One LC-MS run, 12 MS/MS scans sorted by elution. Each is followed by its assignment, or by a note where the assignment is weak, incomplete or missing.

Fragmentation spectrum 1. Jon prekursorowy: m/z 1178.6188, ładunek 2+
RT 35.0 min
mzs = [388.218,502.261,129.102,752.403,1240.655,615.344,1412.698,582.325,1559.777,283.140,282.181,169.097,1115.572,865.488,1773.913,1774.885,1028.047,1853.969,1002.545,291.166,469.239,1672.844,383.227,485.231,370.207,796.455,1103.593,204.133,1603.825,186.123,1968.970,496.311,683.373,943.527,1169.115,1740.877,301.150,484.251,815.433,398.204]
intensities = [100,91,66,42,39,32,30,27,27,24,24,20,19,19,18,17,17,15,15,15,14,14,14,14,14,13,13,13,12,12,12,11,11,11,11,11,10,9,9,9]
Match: N(+0.98)GKPALTLFGDHTHLHINPSGK with an M+1 precursor - very likely, 90%
Chemical formula: C105H163N31O31
Matched intensity: 96%
Residues the ladder does not order: N1-K3, G10-D11, G21-K22
Peak assignments:
129.10 → y1-H2O
169.10 → internal-PA
186.12 → y2-H2O
204.13 → y2
282.18 → internal-PAL
283.14 → b3-H2O
291.17 → y3
301.15 → b3
370.21 → y4-H2O
383.23 → internal-PALT
388.22 → y4
398.20 → b4
469.24 → b5
484.25 → y5-H2O
485.23 → y5-NH3
496.31 → internal-PALTL
502.26 → y5
582.33 → b6
615.34 → y6
683.37 → b7
752.40 → y7
796.46 → b8
865.49 → y8
943.53 → b9
1002.55 → y9
1028.05 → y19(2+)
1103.59 → y10
1115.57 → b11
1169.12 → parent-H2O(2+)
1240.66 → y11
1412.70 → y13
1559.78 → y14
1603.83 → b15
1672.84 → y15
1740.88 → b16
1773.91 → y16
1853.97 → b17

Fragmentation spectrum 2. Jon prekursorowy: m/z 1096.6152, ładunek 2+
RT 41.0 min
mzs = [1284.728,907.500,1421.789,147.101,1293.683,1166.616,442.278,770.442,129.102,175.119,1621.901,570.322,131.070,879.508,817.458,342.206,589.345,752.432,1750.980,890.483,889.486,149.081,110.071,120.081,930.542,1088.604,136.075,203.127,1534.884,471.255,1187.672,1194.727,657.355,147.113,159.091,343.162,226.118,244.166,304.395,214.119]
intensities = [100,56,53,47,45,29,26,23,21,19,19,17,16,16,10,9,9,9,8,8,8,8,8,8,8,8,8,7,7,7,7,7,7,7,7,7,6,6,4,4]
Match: KNVEVSIHPVTGEVLFPLGR with an M+1 precursor - near certain, 99%
Chemical formula: C100H163N27O28
Matched intensity: 65%
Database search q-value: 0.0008
Protein match: Sidoreflexin (PCOR1329_LOCUS58042, A0ABN9VII3)
Residues: 146-165
Residues the ladder does not order: K1-E4, T11-G12, E13-L15, P17-G19
Peak assignments:
110.07 → immonium H
120.08 → immonium F
175.12 → y1
214.12 → internal-NV
226.12 → b2-NH3
343.16 → internal-NVE
442.28 → y4
471.26 → b4
570.32 → b5
589.35 → y5
657.36 → b6
752.43 → b7-H2O
770.44 → b7
879.51 → a8
889.49 → b8-H2O
890.48 → b8-NH3
907.50 → b8
930.54 → y8
1088.60 → y10
1187.67 → y11
1284.73 → y12
1421.79 → y13
1534.88 → y14
1621.90 → y15

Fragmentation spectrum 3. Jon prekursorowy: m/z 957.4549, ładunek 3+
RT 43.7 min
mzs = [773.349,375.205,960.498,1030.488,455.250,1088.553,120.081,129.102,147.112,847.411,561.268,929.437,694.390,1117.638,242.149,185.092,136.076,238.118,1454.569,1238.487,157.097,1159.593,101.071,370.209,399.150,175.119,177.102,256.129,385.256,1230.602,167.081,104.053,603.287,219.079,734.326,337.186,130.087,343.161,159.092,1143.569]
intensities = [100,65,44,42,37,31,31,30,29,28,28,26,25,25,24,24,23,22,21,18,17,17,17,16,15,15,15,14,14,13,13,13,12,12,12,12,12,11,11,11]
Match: RPAYDMLIQAM(+15.99)GGSMSITGVPDGEPMK with an M+2 precursor - toss-up, 60%; alternatively RPAYDMLIQAMGGSM(+15.99)SITGVPDGEPMK with an M+2 precursor - long shot, 35%
Protein match: CoA transferase (PCOR1329_LOCUS71042, A0ABN9WVT7)
Residues: 61-87
Peak assignments (top candidate):
101.07 → immonium Q
104.05 → immonium M
129.10 → y1-H2O
130.09 → y1-NH3
136.08 → immonium Y
147.11 → y1
157.10 → internal-GV
219.08 → internal-AM(+15.99)
242.15 → internal-IQ
375.21 → y3
399.15 → internal-PDGE
561.27 → y5
603.29 → b5
734.33 → b6
773.35 → y7
847.41 → b7
929.44 → y9
960.50 → b8
1030.49 → y10
1088.55 → b9
1143.57 → y11
1159.59 → b10
1230.60 → y12

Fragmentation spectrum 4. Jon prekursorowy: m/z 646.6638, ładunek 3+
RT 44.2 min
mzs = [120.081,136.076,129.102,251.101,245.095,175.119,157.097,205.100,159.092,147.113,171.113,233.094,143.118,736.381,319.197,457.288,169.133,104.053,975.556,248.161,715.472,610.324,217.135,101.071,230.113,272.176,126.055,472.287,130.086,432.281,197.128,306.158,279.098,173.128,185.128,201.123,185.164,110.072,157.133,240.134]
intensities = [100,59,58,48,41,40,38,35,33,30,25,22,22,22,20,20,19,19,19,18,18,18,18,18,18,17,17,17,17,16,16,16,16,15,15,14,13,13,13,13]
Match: no peptide assigned

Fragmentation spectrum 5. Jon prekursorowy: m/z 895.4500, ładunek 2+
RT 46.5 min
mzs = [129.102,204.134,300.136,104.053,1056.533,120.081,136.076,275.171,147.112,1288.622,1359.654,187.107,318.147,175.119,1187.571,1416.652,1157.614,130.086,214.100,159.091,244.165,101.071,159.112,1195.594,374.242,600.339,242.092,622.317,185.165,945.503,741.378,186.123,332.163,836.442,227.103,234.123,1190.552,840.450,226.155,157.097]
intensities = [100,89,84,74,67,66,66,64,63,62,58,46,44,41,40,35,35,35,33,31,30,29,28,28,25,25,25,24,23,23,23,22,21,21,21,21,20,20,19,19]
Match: VSMLATMGYITPEVAGK with a sodium ion in place of a proton (+21.982 Da); the site is not settled - very likely, 90%
Peak assignments:
104.05 → immonium M
129.10 → y1-H2O
130.09 → y1-NH3
136.08 → immonium Y
147.11 → y1
159.11 → a2
186.12 → y2-H2O
187.11 → b2
204.13 → y2
275.17 → y3
300.14 → b3-H2O
318.15 → b3
332.16 → internal-SML
374.24 → y4
622.32 → y6
836.44 → y8
1056.53 → y10
1187.57 → y11
1288.62 → y12
1359.65 → y13
1416.65 → b13

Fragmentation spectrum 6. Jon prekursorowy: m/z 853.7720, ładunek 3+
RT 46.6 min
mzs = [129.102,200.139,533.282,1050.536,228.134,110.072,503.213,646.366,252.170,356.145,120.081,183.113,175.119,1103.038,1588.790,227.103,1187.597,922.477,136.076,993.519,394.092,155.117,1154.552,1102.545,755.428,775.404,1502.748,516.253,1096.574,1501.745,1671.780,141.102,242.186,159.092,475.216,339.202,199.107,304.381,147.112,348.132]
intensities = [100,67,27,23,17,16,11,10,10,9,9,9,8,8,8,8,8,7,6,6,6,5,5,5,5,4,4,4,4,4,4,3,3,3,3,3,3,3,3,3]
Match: unidentified

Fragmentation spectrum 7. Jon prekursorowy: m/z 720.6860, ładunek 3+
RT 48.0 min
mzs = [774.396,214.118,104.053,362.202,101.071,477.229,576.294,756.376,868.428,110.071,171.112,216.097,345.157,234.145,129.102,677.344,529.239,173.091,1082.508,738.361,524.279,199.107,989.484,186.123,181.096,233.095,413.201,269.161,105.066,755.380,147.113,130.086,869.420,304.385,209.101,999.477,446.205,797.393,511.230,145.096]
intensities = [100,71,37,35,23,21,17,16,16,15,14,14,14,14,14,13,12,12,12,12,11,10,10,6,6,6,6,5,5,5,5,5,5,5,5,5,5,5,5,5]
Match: (+43.01)-GLMTTIHAMTASQPTVDGASK - very likely, 90%
Chemical formula: C89H150N26O32S2
Error: +0.5 ppm
Matched intensity: 90%
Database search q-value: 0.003
Residues the ladder does not order: G1-L2, T5-H7, T10-A11, S12-Q13, G18-A19
Peak assignments:
101.07 → immonium Q
104.05 → immonium M
110.07 → immonium H
129.10 → y1-H2O
130.09 → y1-NH3
147.11 → y1
171.11 → internal-PT-CO
173.09 → y4-NH3(2+)
181.10 → internal-PT-H2O
186.12 → a2
199.11 → internal-PT
209.10 → internal-HA
214.12 → b2
216.10 → internal-SQ
233.10 → internal-MT
234.15 → y2
345.16 → b3
362.20 → y4
413.20 → internal-PTVD
446.21 → b4
477.23 → y5
529.24 → b5-H2O
576.29 → y6
677.34 → y7
756.38 → y8-H2O
774.40 → y8
797.39 → b7
868.43 → b8
989.48 → y10
999.48 → b9
1082.51 → b10-H2O

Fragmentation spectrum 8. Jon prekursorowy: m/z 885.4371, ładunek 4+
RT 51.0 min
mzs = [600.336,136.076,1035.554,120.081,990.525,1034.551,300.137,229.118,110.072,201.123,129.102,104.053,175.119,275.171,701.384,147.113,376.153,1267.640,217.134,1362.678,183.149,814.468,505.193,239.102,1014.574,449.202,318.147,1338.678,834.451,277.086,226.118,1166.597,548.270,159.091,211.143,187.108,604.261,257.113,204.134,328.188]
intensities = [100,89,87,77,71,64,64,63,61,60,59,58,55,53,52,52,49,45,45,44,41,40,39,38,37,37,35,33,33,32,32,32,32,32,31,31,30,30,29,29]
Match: DIM(+15.99)EVVAPAGPMYQAGTLSGNPLAMTAGIETMKR with an M+2 precursor - toss-up, 50%; alternatively DIM(+15.99)EVVAPAGPMYQAGTLSGN(+0.98)PLAMTAGIETMKR with an M+1 precursor - long shot, 10%; alternatively anything else - toss-up, 40%
Peak assignments (top candidate):
104.05 → immonium M
136.08 → immonium Y
175.12 → y1
201.12 → a2
226.12 → internal-PAG
229.12 → b2
328.19 → internal-EVV
376.15 → b3
505.19 → b4
604.26 → b5
834.45 → y7

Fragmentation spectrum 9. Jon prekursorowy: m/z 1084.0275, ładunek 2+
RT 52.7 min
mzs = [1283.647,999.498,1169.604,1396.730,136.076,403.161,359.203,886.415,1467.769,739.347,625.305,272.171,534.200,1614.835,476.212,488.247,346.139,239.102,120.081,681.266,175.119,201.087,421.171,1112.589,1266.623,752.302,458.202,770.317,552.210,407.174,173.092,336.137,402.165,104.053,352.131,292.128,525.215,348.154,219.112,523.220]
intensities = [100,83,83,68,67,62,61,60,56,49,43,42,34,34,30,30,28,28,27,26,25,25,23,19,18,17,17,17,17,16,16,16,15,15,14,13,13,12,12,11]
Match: EAYGMFALNGILFNHESPR with an M+1 precursor - near certain, 99%
Chemical formula: C98H144N26O28S
Matched intensity: 91%
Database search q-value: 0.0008
Residues the ladder does not order: E1-A2, Y3-G4
Peak assignments:
104.05 → immonium M
120.08 → immonium F
136.08 → immonium Y
173.09 → a2
175.12 → y1
201.09 → b2
219.11 → internal-FA
272.17 → y2
292.13 → internal-AYG
336.14 → internal-GMF
346.14 → b3-H2O
352.13 → internal-YGM
359.20 → y3
403.16 → b4-H2O
407.17 → internal-GMFA
421.17 → b4
488.25 → y4
534.20 → b5-H2O
552.21 → b5
625.31 → y5
681.27 → b6-H2O
739.35 → y6
752.30 → b7-H2O
770.32 → b7
886.42 → y7
999.50 → y8
1112.59 → y9
1169.60 → y10
1266.62 → y11-NH3
1283.65 → y11
1396.73 → y12
1467.77 → y13
1614.84 → y14

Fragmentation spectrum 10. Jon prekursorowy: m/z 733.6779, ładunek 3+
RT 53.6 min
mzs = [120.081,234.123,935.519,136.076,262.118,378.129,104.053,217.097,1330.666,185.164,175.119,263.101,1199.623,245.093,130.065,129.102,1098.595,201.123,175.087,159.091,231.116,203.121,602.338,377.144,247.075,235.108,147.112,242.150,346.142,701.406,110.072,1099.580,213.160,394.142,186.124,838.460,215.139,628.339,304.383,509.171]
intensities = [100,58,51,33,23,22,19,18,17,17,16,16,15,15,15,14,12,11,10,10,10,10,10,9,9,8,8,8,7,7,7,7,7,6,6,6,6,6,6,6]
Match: NFDFN(+0.98)MVMTYPHVQWLR - likely, 65%; alternatively N(+0.98)FDFNMVMTYPHVQWLR - long shot, 15%; alternatively NFDFNMVMTYPHVQWLR with an M+1 precursor - long shot, 10%
Protein match: Rieske domain-containing protein (PCOR1329_LOCUS5111, A0ABN9PUA5)
Residues: 26-42
Peak assignments (top candidate):
104.05 → immonium M
110.07 → immonium H
120.08 → immonium F
136.08 → immonium Y
159.09 → immonium W
175.12 → y1
203.12 → internal-MV-CO
231.12 → internal-MV
234.12 → a2
235.11 → internal-FD-CO
245.09 → b2-NH3
247.08 → internal-N(+0.98)M
262.12 → b2
263.10 → internal-FD
346.14 → internal-N(+0.98)MV
377.14 → b3
378.13 → internal-DFN(+0.98)
394.14 → internal-FN(+0.98)M
509.17 → internal-DFN(+0.98)M
602.34 → y4
701.41 → y5
838.46 → y6
935.52 → y7
1098.60 → y8
1199.62 → y9
1330.67 → y10

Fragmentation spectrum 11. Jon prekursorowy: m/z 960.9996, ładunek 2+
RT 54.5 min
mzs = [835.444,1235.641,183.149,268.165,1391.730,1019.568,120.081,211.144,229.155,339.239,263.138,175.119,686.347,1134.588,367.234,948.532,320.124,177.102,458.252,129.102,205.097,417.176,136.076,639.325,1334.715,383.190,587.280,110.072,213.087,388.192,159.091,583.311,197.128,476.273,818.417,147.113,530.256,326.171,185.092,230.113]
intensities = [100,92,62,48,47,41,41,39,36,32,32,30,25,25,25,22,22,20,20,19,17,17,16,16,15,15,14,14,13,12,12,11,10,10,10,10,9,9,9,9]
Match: GFDPLGVTDALPVYW(+15.99)VR - likely, 70%; alternatively anything else - long shot, 30%
Peak assignments:
120.08 → immonium F
136.08 → immonium Y
159.09 → immonium W
175.12 → y1
177.10 → a2
183.15 → internal-PL-CO
185.09 → internal-DP-CO
197.13 → internal-PV
205.10 → b2
211.14 → internal-PL
213.09 → internal-DP
263.14 → internal-VY
268.17 → internal-PLG
320.12 → b3
326.17 → internal-DPL
367.23 → internal-PLGV
383.19 → internal-DPLG
417.18 → b4
458.25 → y3-H2O
530.26 → b5
583.31 → internal-PLGVTD
587.28 → b6
639.33 → y4
686.35 → b7
818.42 → y6-NH3
835.44 → y6
948.53 → y7
1019.57 → y8
1134.59 → y9
1235.64 → y10
1334.72 → y11
1391.73 → y12

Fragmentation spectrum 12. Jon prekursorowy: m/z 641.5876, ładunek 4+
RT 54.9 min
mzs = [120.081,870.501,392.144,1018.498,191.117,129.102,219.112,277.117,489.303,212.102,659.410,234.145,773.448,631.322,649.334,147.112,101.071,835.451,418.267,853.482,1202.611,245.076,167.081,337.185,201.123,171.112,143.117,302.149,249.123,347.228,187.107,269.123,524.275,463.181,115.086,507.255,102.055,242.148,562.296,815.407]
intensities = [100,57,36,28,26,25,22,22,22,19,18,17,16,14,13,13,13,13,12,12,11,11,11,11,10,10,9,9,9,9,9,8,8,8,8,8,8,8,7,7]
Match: FPGM(+15.99)LSPSKGIAFEDVPNGLAALSK with an M+1 precursor - toss-up, 60%; alternatively FP(+15.99)GMLSPSKGIAFEDVPNGLAALSK with an M+1 precursor - long shot, 20%; alternatively FPGMLSP(+15.99)SKGIAFEDVPNGLAALSK with an M+1 precursor - long shot, 10%
Peak assignments (top candidate):
102.06 → immonium E
120.08 → immonium F
129.10 → y1-H2O
143.12 → internal-GI-CO
147.11 → y1
171.11 → internal-GI
191.12 → internal-AF-CO
201.12 → y4-NH3(2+)
212.10 → internal-PN
219.11 → internal-AF
234.15 → y2
242.15 → internal-GIA
245.08 → internal-ED
249.12 → internal-FE-CO
269.12 → internal-PNG
277.12 → internal-FE
302.15 → b3
347.23 → y3
392.14 → internal-FED
418.27 → y4
463.18 → internal-AFED
489.30 → y5
659.41 → y7
773.45 → y8
853.48 → y9-NH3
870.50 → y9
1018.50 → b10
1202.61 → b12

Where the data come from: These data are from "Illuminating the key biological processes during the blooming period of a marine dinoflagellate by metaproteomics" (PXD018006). The sample material stems from Prorocentrum donghaiense. Metaproteomic comparison of field-collected cells of the bloom-forming marine dinoflagellate Prorocentrum donghaiense at non-bloom, mid-bloom and late-bloom stages, asking how high biomass growth is sustained under low CO2 and inorganic nutrients. The deposited runs appear to be high-pH fractions of peptide samples. Sample conditions: material: cells (field phytoplankton); setting: coastal sea, dinoflagellate bloom area; extract: tryptic peptides, high-pH reversed-phase fraction. Digestion enzyme: trypsin. Instrument and fragmentation method: Q Exactive HF, HCD.